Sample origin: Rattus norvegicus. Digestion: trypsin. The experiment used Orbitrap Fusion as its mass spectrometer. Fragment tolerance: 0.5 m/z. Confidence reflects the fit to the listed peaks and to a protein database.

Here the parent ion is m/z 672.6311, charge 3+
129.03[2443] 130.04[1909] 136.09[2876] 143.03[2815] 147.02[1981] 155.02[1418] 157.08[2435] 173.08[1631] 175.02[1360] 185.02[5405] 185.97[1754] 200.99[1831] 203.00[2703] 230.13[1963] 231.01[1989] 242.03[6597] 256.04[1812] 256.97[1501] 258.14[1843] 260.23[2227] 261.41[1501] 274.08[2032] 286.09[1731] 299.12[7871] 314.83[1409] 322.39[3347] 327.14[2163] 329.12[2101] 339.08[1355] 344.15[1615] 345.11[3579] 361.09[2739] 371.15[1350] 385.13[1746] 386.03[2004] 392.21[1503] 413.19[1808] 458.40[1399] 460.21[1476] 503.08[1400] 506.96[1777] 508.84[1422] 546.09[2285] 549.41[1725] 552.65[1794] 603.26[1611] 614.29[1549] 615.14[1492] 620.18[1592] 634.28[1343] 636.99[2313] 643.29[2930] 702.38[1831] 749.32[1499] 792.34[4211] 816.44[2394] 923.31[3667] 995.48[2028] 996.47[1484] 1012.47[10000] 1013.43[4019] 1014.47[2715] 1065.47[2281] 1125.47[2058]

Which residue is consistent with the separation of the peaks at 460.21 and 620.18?
The residue matching the gap of 159.97 is cysteine (C) with carbamidomethylation, residue mass 160.03.

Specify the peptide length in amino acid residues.
Number of residues: 22.

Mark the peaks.
147.02 -> y1+, 157.08 -> a2+, 185.02 -> b2+, 242.03 -> b3+, 260.23 -> y2+, 299.12 -> b4+, 460.21 -> y4+, 603.26 -> y5-NH3+, 620.18 -> y5+, 702.38 -> y14++, 749.32 -> b10-H2O+, 792.34 -> y7+, 923.31 -> y8+, 1065.47 -> y10+

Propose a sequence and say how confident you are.
[Acetyl]-AAGGAEGGPGPSAAMGDC[Carbamidomethyl]AEIK, very high

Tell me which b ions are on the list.
b2, b3 and b4.

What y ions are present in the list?
y1, y2, y4, y5, y7, y8, y10 and y14.

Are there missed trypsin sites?
Count: 0.